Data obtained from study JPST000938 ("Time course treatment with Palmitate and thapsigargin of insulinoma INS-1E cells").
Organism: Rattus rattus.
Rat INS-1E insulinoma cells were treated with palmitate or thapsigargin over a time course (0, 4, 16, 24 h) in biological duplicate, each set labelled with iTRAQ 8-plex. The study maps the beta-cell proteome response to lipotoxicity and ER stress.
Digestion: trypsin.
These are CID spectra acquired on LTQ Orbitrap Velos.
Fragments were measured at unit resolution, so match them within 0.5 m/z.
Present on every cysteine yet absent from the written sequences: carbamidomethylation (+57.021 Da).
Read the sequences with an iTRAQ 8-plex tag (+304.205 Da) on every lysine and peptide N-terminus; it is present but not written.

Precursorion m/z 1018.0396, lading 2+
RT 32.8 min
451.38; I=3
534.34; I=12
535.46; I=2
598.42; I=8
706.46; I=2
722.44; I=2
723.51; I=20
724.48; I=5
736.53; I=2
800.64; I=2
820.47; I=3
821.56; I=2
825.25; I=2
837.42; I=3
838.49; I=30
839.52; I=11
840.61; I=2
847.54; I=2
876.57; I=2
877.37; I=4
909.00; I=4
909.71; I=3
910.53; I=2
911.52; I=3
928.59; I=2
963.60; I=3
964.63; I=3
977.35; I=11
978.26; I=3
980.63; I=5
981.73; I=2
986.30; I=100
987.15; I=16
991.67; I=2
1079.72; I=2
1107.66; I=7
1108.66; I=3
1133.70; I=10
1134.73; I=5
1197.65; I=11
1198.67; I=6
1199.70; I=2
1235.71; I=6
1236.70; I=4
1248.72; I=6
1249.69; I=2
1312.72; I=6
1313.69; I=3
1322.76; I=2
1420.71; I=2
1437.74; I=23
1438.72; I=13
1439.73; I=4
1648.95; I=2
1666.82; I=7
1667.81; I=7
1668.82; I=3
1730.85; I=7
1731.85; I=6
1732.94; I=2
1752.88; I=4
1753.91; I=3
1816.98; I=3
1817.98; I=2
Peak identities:
451.38 y1
598.42 y2
928.59 y5
1197.65 y8
1312.72 y9
723.51 b3
838.49 b4
1107.66 b7
1235.71 b8
1322.76 b9
1437.74 b10
911.52 y5-NH3
706.46 b3-NH3
820.47 b4-H2O
1420.71 b10-NH3
980.63 a6
724.48 b3 13C
839.52 b4 13C
1198.67 y8 13C
1236.70 b8 13C
1313.69 y9 13C
1438.72 b10 13C
Peptide matches:
1. RFDDAVVQSDM(+15.99)K: 99%
Chemical formula: C73[13C]14H143N23[15N]2O28S
Error: -0.9 ppm
Bonds covered: 7 of 11
Order not shown by the fragments: R1-D3, A5-V7